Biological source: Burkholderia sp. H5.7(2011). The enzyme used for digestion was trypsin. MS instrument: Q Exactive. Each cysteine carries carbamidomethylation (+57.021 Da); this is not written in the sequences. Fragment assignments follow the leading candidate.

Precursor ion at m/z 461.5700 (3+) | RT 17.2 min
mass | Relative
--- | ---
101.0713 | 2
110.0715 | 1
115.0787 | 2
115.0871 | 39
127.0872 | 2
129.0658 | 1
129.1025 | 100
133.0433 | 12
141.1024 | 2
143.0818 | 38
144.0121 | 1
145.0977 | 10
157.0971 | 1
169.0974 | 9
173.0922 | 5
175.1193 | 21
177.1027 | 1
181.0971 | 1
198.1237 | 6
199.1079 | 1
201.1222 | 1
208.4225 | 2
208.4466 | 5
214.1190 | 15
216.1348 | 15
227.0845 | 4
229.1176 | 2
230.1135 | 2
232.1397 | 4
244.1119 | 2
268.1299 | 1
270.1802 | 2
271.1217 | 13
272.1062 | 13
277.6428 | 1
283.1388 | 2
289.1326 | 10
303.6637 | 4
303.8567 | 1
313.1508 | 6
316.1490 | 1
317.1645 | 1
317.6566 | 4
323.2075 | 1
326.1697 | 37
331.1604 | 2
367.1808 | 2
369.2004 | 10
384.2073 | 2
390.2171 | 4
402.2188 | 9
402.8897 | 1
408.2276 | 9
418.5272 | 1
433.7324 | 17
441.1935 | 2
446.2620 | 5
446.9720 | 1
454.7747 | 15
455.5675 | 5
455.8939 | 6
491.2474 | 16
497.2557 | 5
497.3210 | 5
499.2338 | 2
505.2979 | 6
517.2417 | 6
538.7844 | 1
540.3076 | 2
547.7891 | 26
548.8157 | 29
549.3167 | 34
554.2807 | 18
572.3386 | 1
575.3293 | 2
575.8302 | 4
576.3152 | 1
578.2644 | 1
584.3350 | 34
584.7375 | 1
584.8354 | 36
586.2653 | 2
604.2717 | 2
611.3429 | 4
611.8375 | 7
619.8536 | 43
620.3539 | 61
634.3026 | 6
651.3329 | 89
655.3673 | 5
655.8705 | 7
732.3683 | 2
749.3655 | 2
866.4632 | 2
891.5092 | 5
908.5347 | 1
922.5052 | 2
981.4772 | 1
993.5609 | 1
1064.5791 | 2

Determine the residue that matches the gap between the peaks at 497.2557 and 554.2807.
The peaks are 57.0250 apart, matching glycine (G) with residue mass 57.0215.

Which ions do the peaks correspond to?
  101.0713 imm(Q)
  110.0715 imm(H)
  133.0433 a1
  175.1193 y1
  232.1397 y2
  271.1217 b2-H2O
  272.1062 b2-NH3
  277.6428 y5++
  283.1388 PGQ internal
  289.1326 b2
  313.1508 DSK-H2O internal
  316.1490 LDS internal
  317.6566 y6-NH3++
  326.1697 y6++
  331.1604 DSK internal
  369.2004 y3
  384.2073 b3-H2O
  390.2171 y7++
  402.2188 b3
  408.2276 y11+++
  433.7324 y8++
  455.5675 p-H2O+++
  455.8939 p-NH3+++
  491.2474 y9++
  497.2557 y4
  499.2338 b4-H2O
  517.2417 b4
  538.7844 y10-H2O++
  547.7891 y10++
  554.2807 y5
  586.2653 b5-H2O
  604.2717 b5
  611.8375 y11++
  634.3026 y6-NH3
  651.3329 y6
  732.3683 b6
  866.4632 y8
  981.4772 y9

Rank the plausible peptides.
CKLDSKPGQHGR (prob. 0.99)